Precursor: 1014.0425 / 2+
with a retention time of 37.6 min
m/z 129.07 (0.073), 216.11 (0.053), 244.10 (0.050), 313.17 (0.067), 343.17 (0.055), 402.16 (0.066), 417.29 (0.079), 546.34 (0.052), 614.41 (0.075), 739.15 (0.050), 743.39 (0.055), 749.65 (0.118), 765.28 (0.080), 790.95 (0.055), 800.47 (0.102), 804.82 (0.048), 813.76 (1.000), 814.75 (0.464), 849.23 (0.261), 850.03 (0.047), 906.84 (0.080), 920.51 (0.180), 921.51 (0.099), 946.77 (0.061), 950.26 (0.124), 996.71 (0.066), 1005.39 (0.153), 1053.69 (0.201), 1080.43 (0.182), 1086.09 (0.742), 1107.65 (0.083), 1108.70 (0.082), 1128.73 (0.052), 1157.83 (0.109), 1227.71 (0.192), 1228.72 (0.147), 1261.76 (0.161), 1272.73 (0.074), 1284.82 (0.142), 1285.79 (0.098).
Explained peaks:
920.51	y8
1227.71	y11 +PPI
614.41	y11^2
1284.82	y12 +G
813.76	y15^2 +PPF
849.23	y16^2 +A
216.11	b2 +SK
402.16	b4 +DA
743.39	b7 +PPF
800.47	b8 +G
1107.65	b11 +PPI
739.15	b15^2
129.07	y1-18
313.17	b3-18
1005.39	precursor-18^2
921.51	y8 isotope
1228.72	y11 isotope
1285.79	y12 isotope
First choice: SKDAPPFGPPIPNGTTFRK (highly likely, 90%)
Formula: C93H143N25O26
Calculated mass: 2026.0636 Da
Mass error: +3.4 ppm
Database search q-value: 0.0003
Source protein: Signal-induced proliferation-associated 1-like protein 3 (Sipa1l3, G3X9J0)
Position in protein: 764-782
Species: Mus musculus
Neutral mass: 2026.070 Da
Order taken from the database: S1-K2, P5-F7, P9-I11, P12-T15, T16-K19

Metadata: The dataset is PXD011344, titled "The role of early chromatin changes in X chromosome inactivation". Sampled organism(s): Mus musculus. Sample details: strain: TX1072 female embryonic stem cell line or derived clone; material: embryonic stem cell nuclear extract; extract: anti-FLAG immunoprecipitation, on-bead digest. The protein sample was treated with trypsin for digestion. MS instrument: Orbitrap Fusion | fragmentation: HCD. The fragment scans are low resolution (about ±0.5 m/z).